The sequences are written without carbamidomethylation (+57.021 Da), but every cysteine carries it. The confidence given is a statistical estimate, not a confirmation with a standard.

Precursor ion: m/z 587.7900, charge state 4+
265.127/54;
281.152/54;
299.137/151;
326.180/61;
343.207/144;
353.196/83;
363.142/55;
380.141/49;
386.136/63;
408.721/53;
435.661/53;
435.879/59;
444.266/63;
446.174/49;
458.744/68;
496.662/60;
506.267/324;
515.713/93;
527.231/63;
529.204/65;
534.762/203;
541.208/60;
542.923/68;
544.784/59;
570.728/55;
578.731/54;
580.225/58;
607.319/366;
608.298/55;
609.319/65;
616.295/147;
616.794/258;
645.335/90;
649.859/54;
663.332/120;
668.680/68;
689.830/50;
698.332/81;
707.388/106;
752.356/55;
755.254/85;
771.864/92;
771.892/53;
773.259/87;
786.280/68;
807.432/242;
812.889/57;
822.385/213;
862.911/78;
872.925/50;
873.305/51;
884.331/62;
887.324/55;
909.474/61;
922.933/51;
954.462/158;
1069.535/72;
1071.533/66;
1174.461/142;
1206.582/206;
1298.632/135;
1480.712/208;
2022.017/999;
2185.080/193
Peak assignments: 299.14 [a2]; 326.18 [y3-NH3]; 343.21 [y3]; 506.27 [y4]; 607.32 [y5]; 807.43 [y7]; 812.89 [b13-H2O 2+]; 862.91 [b14-NH3 2+]; 1069.54 [y9]; 1206.58 [y10]; 2022.02 [y17]; 2185.08 [y18]
Likeliest peptide: YYSTRPFVQHDFTVTYAPR
Estimated probability: 0.90
Molecular formula: C110H154N28O30
Calculated mass: 2347.1386 Da
Matched intensity: 40%
From protein: TonB-dependent outer membrane receptor ChvT (chvT, A0A0H3CCA6)
Position in protein: 1031-1049
Organism: Caulobacter vibrioides
Observed mass: 2347.131 Da

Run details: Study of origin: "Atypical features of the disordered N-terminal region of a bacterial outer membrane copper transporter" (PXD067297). Source species: Caulobacter vibrioides NA1000. Recorded for this sample: strain: NA1000; medium: PYE. The protein sample was treated with trypsin for digestion. Spectra from timsTOF Pro.